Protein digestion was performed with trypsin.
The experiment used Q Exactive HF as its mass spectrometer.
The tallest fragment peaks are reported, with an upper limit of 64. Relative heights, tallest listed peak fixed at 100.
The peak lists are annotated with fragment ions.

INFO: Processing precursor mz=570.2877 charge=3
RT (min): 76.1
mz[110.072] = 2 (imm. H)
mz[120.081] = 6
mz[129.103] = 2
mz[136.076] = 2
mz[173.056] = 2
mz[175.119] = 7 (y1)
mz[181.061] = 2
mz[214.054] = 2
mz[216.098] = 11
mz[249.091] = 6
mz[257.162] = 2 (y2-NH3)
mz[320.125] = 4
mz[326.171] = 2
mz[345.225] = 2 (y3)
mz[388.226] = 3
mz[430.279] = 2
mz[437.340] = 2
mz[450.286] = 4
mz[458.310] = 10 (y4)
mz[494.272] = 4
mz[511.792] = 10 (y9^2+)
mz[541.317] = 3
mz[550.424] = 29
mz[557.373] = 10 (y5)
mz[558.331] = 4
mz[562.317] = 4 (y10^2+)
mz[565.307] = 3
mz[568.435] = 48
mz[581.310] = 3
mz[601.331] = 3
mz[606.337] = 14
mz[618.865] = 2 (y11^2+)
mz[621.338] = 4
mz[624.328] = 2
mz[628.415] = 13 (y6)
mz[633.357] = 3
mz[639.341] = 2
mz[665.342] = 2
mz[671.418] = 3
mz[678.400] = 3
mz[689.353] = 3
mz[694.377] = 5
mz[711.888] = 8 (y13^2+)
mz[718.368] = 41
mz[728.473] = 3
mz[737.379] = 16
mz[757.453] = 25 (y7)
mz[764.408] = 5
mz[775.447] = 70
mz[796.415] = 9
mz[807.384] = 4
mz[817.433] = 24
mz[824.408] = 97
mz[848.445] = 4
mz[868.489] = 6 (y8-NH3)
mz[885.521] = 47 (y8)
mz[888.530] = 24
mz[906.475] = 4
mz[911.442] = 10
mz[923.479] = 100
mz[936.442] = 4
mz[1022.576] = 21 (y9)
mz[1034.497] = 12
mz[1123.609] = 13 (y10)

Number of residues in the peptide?
Peptide length = 16 residues.

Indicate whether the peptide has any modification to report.
None to report.

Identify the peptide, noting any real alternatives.
NGDGELTHQEAVLAVR
Estimated probability: 0.90
Other contenders: none

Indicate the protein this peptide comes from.
Calmodulin (BN1205_106470, B9PZ33, Toxoplasma gondii), residues 18 to 33.

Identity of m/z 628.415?
The ion observed at m/z 628.415 is y6. It represents the last 6 residues (AVLAVR), charge 1+.